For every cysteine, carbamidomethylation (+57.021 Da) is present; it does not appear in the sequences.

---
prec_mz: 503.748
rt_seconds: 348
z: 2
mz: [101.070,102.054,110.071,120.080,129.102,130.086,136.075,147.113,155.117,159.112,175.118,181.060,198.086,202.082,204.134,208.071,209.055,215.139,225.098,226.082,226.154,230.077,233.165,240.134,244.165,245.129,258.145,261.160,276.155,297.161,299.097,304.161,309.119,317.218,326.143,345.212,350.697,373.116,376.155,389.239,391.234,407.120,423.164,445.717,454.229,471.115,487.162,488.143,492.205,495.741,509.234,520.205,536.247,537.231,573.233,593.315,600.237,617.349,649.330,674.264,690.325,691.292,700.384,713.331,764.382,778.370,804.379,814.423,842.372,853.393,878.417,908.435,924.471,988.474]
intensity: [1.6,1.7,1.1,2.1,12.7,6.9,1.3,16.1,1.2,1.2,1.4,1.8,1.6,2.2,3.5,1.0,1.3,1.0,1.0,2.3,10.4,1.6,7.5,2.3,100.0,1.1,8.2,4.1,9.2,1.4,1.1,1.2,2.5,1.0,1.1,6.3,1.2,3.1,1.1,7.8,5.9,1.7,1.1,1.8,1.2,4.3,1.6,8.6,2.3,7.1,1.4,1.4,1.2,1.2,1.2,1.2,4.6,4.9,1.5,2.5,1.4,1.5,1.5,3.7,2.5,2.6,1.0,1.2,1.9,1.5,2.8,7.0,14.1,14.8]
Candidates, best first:
1. QNM[Oxidation]DLLEK (secure)
Theoretical neutral mass: 1005.4801 Da
Residues the ladder does not order: Q1-N2, D4-L5
Fragment assignments:
mz,ion
101.070,a1
102.054,immonium E
129.102,y1-H2O
130.086,y1-NH3
147.113,y1
225.098,b2-H2O
226.082,b2-NH3
258.145,y2-H2O
276.155,y2
326.143,b3-CH4SO
373.116,b3-NH3
376.155,int(M[Oxidation]DL)
389.239,y3
487.162,b4-H2O
488.143,b4-NH3
617.349,y5
700.384,y6-CH4SO
713.331,b6-H2O
764.382,y6
842.372,b7-H2O

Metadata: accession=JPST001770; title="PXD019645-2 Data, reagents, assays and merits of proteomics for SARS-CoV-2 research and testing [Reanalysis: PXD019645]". The digesting enzyme was trypsin. The data come from Orbitrap Fusion Lumos.